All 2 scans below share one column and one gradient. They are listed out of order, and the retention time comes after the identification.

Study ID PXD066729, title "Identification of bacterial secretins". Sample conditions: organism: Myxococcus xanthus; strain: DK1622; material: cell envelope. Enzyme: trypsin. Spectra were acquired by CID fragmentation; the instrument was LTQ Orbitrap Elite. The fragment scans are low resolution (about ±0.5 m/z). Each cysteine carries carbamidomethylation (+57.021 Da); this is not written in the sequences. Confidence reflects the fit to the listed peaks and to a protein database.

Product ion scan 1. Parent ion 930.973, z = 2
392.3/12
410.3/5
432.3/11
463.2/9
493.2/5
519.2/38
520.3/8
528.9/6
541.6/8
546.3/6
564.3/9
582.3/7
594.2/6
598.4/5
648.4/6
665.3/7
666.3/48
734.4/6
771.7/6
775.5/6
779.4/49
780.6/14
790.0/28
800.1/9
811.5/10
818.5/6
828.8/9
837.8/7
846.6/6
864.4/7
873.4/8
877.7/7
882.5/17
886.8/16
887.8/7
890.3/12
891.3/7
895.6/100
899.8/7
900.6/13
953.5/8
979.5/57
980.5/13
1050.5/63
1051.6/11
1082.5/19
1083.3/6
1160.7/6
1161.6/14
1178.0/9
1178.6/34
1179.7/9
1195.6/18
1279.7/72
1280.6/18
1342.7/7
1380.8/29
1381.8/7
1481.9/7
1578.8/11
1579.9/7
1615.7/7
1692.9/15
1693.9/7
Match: APGGPTTTQAAELFSGEVK
Confidence: 99%
Peak labels:
432.3  y4
463.2  b6-H2O
519.2  y5
520.3  y5 M+1
564.3  b7-H2O
582.3  b7
648.4  y6-H2O
665.3  b8-H2O
666.3  y6
779.4  y7
780.6  y7 M+1
790.0  y15(2+)
811.5  b9
818.5  y16(2+)
864.4  b10-H2O
882.5  b10
895.6  y18(2+)
953.5  b11
979.5  y9
980.5  y9 M+1
1050.5  y10
1051.6  y10 M+1
1082.5  b12
1083.3  b12 M+1
1160.7  y11-H2O
1161.6  y11-NH3
1178.6  y11
1179.7  y11 M+1
1195.6  b13
1279.7  y12
1280.6  y12 M+1
1342.7  b14
1380.8  y13
1381.8  y13 M+1
1578.8  y15
1579.9  y15 M+1
1615.7  b17
1692.9  y17
1693.9  y17 M+1
Retention time: 34.7 min

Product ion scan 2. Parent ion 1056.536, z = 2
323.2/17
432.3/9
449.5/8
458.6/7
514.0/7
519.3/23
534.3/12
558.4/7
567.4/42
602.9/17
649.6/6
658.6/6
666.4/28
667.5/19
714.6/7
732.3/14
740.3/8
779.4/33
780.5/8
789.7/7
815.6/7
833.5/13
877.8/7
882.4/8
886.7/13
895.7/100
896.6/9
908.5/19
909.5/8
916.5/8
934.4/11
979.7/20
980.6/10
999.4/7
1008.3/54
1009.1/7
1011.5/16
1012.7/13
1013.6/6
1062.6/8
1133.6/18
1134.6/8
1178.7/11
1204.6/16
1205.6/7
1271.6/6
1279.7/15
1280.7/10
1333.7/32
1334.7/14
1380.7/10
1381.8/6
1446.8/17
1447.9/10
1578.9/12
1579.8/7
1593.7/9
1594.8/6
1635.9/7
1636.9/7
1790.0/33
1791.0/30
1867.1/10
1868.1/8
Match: PPGAPGGPTTTQAAELFSGEVK
Confidence: 99%
Peak labels:
323.2  b4
432.3  y4
519.3  y5
534.3  b7
666.4  y6
714.6  b9-H2O
732.3  b9
779.4  y7
780.5  y7 M+1
815.6  b10-H2O
833.5  b10
886.7  y18-H2O(2+)
895.7  y18(2+)
908.5  y8
909.5  y8 M+1
916.5  b11-H2O
934.4  b11
979.7  y9
980.6  y9 M+1
1008.3  y21(2+)
1062.6  b12
1133.6  b13
1134.6  b13 M+1
1178.7  y11
1204.6  b14
1205.6  b14 M+1
1279.7  y12
1280.7  y12 M+1
1333.7  b15
1334.7  b15 M+1
1380.7  y13
1381.8  y13 M+1
1446.8  b16
1447.9  b16 M+1
1578.9  y15
1579.8  y15 M+1
1593.7  b17
1594.8  b17 M+1
1635.9  y16
1636.9  y16 M+1
1790.0  y18
1791.0  y18 M+1
Retention time: 35.6 min